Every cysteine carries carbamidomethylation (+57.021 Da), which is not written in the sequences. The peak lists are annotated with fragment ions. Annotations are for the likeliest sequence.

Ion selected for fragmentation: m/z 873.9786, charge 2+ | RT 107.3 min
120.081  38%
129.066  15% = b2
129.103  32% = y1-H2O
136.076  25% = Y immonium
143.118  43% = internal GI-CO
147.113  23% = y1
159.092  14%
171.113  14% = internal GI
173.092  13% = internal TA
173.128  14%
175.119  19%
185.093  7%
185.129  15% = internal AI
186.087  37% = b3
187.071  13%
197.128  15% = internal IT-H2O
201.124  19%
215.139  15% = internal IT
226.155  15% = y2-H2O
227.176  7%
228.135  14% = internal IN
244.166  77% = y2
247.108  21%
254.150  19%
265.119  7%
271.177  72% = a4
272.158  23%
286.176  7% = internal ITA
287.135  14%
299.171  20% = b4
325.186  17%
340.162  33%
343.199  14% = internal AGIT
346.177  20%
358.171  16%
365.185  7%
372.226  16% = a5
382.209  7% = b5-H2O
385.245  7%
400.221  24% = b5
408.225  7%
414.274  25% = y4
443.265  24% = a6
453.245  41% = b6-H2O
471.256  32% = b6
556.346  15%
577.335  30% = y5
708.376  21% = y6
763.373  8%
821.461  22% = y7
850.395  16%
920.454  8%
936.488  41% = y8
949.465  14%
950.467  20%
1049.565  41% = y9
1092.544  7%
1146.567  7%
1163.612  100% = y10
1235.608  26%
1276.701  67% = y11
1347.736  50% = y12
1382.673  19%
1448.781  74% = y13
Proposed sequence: GAGITAINLDLMYGLPK
Confidence in the match: 0.99
PTMs: none
Molecular formula: C79H131N19O23S
Theoretical neutral mass: 1745.9386 Da
Error: +2.3 ppm
Matched intensity: 70%
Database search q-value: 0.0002
From protein: Coproporphyrinogen-III oxidase (hemN, A0A3G8M4F4)
Measured neutral mass: 1745.943 Da
Order not fixed by the main ion series: G1-A2, G14-L15

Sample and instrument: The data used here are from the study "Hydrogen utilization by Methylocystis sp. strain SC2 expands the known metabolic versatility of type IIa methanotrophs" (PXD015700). The sample was obtained from Methylocystis hydrogenophila. Proteolytic enzyme: trypsin. Spectra were acquired on Q Exactive.